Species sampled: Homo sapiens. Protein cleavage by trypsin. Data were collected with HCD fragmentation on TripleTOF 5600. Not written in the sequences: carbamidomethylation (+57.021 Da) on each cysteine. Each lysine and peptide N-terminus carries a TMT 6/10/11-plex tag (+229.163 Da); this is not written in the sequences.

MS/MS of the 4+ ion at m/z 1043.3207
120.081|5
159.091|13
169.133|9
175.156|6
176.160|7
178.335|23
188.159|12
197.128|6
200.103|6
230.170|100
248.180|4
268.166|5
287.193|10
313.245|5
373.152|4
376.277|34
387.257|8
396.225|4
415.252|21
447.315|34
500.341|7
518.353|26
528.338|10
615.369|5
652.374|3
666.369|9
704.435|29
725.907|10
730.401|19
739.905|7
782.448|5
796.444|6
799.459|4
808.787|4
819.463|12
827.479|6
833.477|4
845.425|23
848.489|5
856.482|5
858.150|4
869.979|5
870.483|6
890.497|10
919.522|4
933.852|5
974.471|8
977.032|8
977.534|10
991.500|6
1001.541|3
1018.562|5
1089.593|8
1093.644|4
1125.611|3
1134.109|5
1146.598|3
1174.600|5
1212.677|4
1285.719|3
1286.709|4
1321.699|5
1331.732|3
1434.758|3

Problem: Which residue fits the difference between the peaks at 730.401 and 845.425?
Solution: The spacing comes out at 115.024. That corresponds to aspartate (D), residue mass 115.027.

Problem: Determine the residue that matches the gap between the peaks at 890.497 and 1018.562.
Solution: Measured gap 128.065 versus residue mass 128.059: a match to glutamine (Q).

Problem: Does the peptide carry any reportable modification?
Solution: None to report.

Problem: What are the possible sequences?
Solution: {"GQLSDDEKFLFVDKNFINSPVAQADWAAK": "99%"}

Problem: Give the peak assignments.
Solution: 120.081: imm. F; 159.091: imm. W; 169.133: internal-PV-CO; 197.128: internal-PV; 200.103: internal-AQ; 230.170: cleaved tag; 268.166: internal-PVA; 287.193: b1+; 373.152: internal-ADW; 376.277: y1+; 387.257: a2+; 396.225: internal-PVAQ; 415.252: b2+; 447.315: y2+; 500.341: a3+; 518.353: y3+; 528.338: b3+; 615.369: b4+; 666.369: b8++; 704.435: y4+; 730.401: b5+; 739.905: b9++; 796.444: b10++; 808.787: b15+++; 819.463: y5+; 845.425: b6+; 869.979: b11++; 870.483: b11++ 13C; 890.497: y6+; 919.522: b12++; 974.471: b7+; 977.032: b13++; 977.534: b13++ 13C; 1001.541: y7-NH3+; 1018.562: y7+; 1089.593: y8+; 1212.677: b15++; 1285.719: y10+; 1331.732: b8+

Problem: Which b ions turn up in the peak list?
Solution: b1, b2, b3, b4, b5, b6, b7, b8, b9, b10, b11, b12, b13 and b15.

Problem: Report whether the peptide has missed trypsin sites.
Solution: 2; cleavage was missed after K8 and K14.

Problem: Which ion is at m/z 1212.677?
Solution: m/z 1212.677 is due to b15++, that is, the first 15 residues (GQLSDDEKFLFVDKN), charge 2+.